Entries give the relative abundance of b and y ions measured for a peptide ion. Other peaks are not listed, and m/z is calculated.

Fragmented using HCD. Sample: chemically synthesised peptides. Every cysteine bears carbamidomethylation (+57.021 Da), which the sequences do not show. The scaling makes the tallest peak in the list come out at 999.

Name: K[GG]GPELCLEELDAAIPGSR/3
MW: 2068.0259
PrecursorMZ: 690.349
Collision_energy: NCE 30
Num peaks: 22
175.119 140 y1
208.616 110 y4^2
319.172 60 y3
400.192 50 b6^2
416.225 999 y4
521.255 130 b8^2
526.262 40 b4
529.309 310 y5
585.777 110 b9^2
600.346 490 y6
639.346 170 b5
671.383 430 y7
699.832 60 b11^2
735.351 70 b12^2
786.410 699 y8
799.377 220 b6
899.495 210 y9
912.461 180 b7
1028.537 120 y10
1041.503 160 b8
1157.580 90 y11
1170.546 170 b9

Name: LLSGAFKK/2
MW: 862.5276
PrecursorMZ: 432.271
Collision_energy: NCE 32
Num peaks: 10
147.113 290 y1
227.175 200 b2
275.208 180 y2
319.187 40 y6^2
375.729 40 y7^2
422.276 70 y3
493.313 40 y4
550.335 110 y5
637.367 999 y6
750.451 260 y7

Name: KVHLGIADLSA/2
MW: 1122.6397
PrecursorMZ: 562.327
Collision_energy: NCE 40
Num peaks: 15
177.087 999 y2
228.171 50 b2
268.171 40 b5^2
324.713 80 b6^2
360.232 80 b7^2
365.230 220 b3
417.745 380 b8^2
474.287 30 b9^2
478.314 180 b4
535.335 140 b5
589.319 20 y6
648.419 150 b6
719.456 90 b7
834.483 529 b8
947.567 80 b9